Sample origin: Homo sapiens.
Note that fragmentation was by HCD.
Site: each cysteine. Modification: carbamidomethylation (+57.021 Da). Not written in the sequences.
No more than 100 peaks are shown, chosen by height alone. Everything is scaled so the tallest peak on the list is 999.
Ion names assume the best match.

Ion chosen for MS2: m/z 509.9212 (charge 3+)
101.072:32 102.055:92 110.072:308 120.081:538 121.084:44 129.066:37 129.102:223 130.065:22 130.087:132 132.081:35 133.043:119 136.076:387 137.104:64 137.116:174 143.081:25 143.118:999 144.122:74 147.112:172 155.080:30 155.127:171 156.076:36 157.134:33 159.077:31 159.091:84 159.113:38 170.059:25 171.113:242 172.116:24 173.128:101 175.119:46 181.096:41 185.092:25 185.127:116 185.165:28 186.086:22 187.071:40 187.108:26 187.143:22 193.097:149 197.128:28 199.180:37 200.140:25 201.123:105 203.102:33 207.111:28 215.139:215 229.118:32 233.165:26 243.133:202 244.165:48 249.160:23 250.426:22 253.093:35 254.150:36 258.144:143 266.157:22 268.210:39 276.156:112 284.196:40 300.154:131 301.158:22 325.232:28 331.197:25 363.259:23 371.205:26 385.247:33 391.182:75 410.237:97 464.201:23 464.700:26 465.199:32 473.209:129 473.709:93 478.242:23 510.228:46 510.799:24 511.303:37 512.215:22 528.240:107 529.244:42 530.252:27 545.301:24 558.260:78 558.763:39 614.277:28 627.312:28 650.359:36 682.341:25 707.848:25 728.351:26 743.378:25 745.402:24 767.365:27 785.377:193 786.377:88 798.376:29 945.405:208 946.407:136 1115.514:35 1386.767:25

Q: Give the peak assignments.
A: y1 (147.11) | y2 (276.16) | y3 (391.18) | y4 (528.24) | y5 (627.31) | y6 (728.35) | y7 (785.38) | y8 (945.41) | y8^2 (473.21) | y10 (1115.51) | y10^2 (558.26) | b2 (171.11) | b3 (284.20) | b7 (743.38) | y1-H2O (129.10) | y1-NH3 (130.09) | y2-H2O (258.14) | y4-H2O (510.23) | y7-H2O (767.37) | y8-H2O^2 (464.20) | y8-NH3^2 (464.70) | y11-NH3^2 (614.28) | a2 (143.12) | internal GT (159.08) | internal TV-CO (173.13) | internal EG (187.07) | internal TV (201.12) | internal LE-CO (215.14) | internal LE (243.13) | internal HD (253.09) | internal LEG (300.15) | E immonium (102.06) | H immonium (110.07) | C(cam) immonium (133.04) | a2 isotope (144.12) | b2 isotope (172.12) | internal LEG isotope (301.16) | y8^2 isotope (473.71) | y4 isotope (529.24) | y4 2nd isotope (530.25) | y10^2 isotope (558.76) | y7 isotope (786.38) | y8 isotope (946.41)

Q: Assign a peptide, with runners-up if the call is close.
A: GILEGICGTVHDEK, probability 99%

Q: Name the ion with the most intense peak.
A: It is a2 at m/z 143.118: the first 2 residues (GI), charge 1+, minus CO.